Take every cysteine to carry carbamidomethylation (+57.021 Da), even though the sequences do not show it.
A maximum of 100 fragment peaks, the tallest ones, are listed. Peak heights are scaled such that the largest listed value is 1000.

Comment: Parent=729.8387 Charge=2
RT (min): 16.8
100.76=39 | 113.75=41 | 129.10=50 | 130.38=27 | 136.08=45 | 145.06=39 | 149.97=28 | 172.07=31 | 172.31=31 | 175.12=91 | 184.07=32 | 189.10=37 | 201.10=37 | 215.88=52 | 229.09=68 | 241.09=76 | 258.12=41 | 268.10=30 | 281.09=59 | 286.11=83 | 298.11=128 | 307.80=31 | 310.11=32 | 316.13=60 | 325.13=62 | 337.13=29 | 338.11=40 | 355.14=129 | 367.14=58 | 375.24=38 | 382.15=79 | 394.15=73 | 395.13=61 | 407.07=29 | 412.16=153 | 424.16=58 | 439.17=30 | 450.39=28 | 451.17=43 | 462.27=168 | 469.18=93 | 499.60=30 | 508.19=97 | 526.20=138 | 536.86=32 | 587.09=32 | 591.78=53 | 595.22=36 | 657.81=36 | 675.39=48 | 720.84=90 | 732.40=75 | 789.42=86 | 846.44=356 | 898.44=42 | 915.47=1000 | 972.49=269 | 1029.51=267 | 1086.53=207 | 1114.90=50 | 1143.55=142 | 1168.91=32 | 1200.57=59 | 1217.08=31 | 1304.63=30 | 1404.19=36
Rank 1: EGEGGGGAGQREAQR
Confidence: 90%
Mods: none; Formula: C55H91N23O24; Explained intensity: 39%; Cleavages seen: 6 of 14; From protein: Methyltransferase (ERS007703_05276, A0A0U0TCK1); Position in protein: 59-73; Protein's organism: Mycobacterium tuberculosis
Matched peaks:
- 172.07: int GGG
- 175.12: y1+
- 229.09: int GGGG
- 720.84: prec-H2O++
- 898.44: y8-NH3+
- 915.47: y8+
- 972.49: y9+
- 1029.51: y10+
- 1086.53: y11+
- 1143.55: y12+

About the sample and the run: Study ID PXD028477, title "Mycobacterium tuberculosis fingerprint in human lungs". The study's record names Homo sapiens and Mycobacterium tuberculosis H37Rv. The sample: material: exhaled breath condensate; extract: total protein, trypsin digest. Cleaved with trypsin. Instrument | Q Exactive HF-X.